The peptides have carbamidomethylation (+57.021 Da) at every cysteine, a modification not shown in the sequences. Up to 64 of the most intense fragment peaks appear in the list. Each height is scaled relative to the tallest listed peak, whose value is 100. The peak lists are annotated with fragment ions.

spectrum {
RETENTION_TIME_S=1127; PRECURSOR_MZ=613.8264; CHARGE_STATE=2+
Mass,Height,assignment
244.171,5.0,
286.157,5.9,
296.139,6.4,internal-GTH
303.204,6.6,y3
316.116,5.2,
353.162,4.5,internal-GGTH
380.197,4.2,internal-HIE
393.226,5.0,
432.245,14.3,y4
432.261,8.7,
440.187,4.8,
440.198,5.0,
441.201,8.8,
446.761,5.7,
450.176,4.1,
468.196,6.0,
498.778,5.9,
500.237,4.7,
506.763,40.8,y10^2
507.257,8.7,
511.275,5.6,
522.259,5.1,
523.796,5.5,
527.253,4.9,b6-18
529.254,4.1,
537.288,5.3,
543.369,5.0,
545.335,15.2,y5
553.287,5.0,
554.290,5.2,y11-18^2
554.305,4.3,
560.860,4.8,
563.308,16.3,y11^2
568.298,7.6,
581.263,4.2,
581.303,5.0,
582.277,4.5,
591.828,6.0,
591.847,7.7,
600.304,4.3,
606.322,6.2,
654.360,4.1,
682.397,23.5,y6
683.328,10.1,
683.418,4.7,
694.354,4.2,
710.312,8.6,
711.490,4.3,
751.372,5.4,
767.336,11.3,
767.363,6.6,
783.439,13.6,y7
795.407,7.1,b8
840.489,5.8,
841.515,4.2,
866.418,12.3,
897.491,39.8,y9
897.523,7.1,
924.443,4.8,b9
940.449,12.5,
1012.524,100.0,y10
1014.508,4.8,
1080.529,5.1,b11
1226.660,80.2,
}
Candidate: TIDGGTHIEGVK
How sure: firm
Runners-up: nothing close
Formula: C52H87N15O19
Calculated monoisotopic mass: 1225.6303 Da
Precursor mass error: +6.5 ppm
Share of listed intensity explained: 46%
Bond coverage: 9 of 11
Precursor neutral mass: 1225.638 Da
Residues whose order the peaks leave open: G10-V11

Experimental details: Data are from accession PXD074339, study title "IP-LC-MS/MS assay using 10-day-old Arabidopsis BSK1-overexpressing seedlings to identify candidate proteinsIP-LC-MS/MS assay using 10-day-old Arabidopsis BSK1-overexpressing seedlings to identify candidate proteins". The biological source of the sample is Arabidopsis thaliana. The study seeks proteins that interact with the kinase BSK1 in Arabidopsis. Sample details: material: seedlings; time: 10 days; extract: anti-GFP immunoprecipitation. Proteins were subjected to digestion with trypsin. Instrument = timsTOF Pro; fragmentation = CID.